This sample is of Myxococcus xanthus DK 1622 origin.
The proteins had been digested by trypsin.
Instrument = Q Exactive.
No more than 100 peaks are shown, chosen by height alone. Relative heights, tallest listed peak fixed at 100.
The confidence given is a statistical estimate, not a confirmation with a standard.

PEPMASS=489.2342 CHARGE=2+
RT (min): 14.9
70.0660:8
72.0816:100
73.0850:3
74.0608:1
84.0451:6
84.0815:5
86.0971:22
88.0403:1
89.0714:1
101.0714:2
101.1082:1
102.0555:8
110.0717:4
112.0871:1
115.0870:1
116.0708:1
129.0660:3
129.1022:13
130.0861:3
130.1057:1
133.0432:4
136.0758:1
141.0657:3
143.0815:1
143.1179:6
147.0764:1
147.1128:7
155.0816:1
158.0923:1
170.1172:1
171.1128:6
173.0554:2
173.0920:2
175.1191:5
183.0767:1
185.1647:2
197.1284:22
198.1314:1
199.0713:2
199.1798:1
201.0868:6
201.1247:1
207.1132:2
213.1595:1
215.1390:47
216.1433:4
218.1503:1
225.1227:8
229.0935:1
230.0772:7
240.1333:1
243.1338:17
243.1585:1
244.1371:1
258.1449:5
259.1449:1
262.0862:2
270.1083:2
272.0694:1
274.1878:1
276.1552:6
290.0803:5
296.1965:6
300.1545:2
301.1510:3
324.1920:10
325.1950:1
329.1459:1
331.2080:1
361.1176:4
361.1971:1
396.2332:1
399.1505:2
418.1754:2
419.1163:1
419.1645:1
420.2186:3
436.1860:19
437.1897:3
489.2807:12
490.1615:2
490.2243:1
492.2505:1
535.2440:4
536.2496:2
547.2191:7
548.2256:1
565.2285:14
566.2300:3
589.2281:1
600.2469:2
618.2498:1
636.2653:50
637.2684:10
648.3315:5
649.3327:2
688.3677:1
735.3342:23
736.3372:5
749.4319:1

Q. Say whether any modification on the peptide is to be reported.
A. Yes, the peptide has carbamidomethylation on C6.

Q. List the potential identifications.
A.
1) ELVAEC[Carbamidomethyl]EK, probability 99%

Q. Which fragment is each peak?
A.
72.08: V immonium
636.27: y5
215.14: a2
735.33: y6
86.10: L/I immonium
436.19: y3
243.13: b2
565.23: y4
129.10: y1-H2O
637.27: y5 iso1
324.19: b3-H2O
225.12: b2-H2O
102.06: a1
547.22: y4-H2O
147.11: y1
171.11: int. VA
84.05: E-H2O immonium
276.16: y2
143.12: int. VA-CO
201.09: int. AE
736.34: y6 iso1
290.08: int. EC[Carbamidomethyl]
84.08: K-NH3 immonium
258.14: y2-H2O
361.12: int. AEC[Carbamidomethyl]
216.14: a2 iso1
133.04: C(cam) immonium
130.09: y1-NH3
566.23: y4 iso1
437.19: y3 iso1
73.09: V immonium iso1
185.16: int. LV-CO
300.15: int. VAE
173.09: int. AE-CO
262.09: int. EC[Carbamidomethyl]-CO
418.18: y3-H2O
490.16: int. AEC[Carbamidomethyl]E
183.08: int. AE-H2O
244.14: b2 iso1
130.11: y1-H2O iso1
618.25: y5-H2O
272.07: int. EC[Carbamidomethyl]-H2O
101.11: K immonium
325.20: b3-H2O iso1
213.16: int. LV
548.23: y4-H2O iso1

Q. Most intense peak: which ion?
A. m/z 72.0816: V immonium, the immonium ion of valine.

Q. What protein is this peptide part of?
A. Dipeptidyl-peptidase (MXAN_2498, Q1D9F6), residues 155 to 162.

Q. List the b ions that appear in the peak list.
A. b2.